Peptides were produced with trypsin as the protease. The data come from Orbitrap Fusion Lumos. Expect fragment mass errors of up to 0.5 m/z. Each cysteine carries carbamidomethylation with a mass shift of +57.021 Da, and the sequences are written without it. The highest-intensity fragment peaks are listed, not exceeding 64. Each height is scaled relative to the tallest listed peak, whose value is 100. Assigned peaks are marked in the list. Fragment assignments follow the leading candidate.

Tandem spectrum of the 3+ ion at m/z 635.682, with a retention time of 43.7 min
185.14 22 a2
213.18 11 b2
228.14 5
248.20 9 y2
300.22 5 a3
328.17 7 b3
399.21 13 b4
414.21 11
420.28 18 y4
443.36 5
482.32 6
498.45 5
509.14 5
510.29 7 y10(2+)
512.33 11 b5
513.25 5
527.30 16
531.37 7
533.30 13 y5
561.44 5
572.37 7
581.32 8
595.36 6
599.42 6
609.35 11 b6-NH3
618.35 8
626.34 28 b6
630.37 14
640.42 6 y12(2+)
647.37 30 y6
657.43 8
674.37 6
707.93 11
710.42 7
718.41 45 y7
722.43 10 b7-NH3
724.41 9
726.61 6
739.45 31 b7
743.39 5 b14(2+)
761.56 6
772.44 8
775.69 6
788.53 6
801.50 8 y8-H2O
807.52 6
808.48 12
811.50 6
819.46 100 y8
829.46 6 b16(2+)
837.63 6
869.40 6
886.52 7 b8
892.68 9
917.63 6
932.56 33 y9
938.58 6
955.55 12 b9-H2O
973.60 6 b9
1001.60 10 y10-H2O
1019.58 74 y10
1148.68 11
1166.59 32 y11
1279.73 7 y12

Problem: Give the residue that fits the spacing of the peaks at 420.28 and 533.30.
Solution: It works out to 113.02, which fits leucine or isoleucine (L/I) (residue mass 113.08).

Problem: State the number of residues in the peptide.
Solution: Number of residues: 18.

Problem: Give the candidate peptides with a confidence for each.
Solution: VIDALNLFSITANLGDTK (secure, 99%)

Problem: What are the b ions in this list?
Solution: b2, b3, b4, b5, b6, b7, b8, b9, b14 and b16.

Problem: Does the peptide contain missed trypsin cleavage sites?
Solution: Zero.

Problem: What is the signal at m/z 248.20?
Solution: The peak at m/z 248.20 is the ion y2, which here means the last 2 residues (TK), charge 1+.

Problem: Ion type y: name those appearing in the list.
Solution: y2, y4, y5, y6, y7, y8, y9, y10, y11 and y12.